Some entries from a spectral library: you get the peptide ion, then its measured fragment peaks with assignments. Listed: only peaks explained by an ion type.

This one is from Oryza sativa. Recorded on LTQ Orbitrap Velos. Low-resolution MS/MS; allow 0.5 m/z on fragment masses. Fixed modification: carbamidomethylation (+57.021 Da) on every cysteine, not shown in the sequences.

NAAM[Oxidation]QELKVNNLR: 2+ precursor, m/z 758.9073
288.3/67 [y2] 404.3/11 [b4] 514.4/38 [b5-18] 516.4/82 [y4] 517.4/21 [y4 M+1] 532.3/31 [b5] 615.5/100 [y5] 616.5/26 [y5 M+1] 643.3/19 [b6-18] 661.4/18 [b6]
725.5/10 [y6-18] 774.5/21 [b7] 884.5/11 [b8-18] 902.5/50 [b8] 903.5/25 [b8 M+1] 983.6/12 [b9-18] 985.7/85 [y8] 986.7/34 [y8 M+1] 1001.6/55 [b9] 1002.6/32 [b9 M+1]
1115.7/25 [b10] 1116.7/20 [b10 M+1] 1229.8/23 [b11] 1230.7/12 [b11 M+1] 1342.8/17 [b12] 1343.9/13 [b12 M+1]
Reliability: 0.98